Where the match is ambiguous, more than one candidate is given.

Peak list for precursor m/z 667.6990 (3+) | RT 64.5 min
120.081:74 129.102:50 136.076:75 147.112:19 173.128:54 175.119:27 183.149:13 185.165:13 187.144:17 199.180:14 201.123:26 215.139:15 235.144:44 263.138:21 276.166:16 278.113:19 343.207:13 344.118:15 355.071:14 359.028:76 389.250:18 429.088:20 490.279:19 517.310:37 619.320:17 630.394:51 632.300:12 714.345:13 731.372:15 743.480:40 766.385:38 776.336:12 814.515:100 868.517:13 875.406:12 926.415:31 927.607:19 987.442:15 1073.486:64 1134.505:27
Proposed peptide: YNSPVAVNNDIALLQLTR (very high)
Modified residues: none
Monoisotopic mass: 2000.0691 Da
Precursor mass error: +3.0 ppm
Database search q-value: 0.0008
Order taken from the database: Y1-N2, S3-A6, N8-D10
Fragment ions:
120.081 74 unassigned
129.102 50 unassigned
136.076 75 imm(Y)
147.112 19 unassigned
173.128 54 unassigned
175.119 27 y1
183.149 13 unassigned
185.165 13 unassigned
187.144 17 unassigned
199.180 14 unassigned
201.123 26 unassigned
215.139 15 unassigned
235.144 44 unassigned
263.138 21 unassigned
276.166 16 y2
278.113 19 b2
343.207 13 unassigned
344.118 15 int. NND
355.071 14 unassigned
359.028 76 unassigned
389.250 18 y3
429.088 20 unassigned
490.279 19 unassigned
517.310 37 y4
619.320 17 unassigned
630.394 51 y5
632.300 12 b6
714.345 13 b7-NH3
731.372 15 b7
743.480 40 y6
766.385 38 unassigned
776.336 12 unassigned
814.515 100 y7
868.517 13 unassigned
875.406 12 unassigned
926.415 31 unassigned
927.607 19 y8
987.442 15 unassigned
1073.486 64 unassigned
1134.505 27 unassigned

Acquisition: Proteins were proteolysed with trypsin. Ions fragmented via HCD.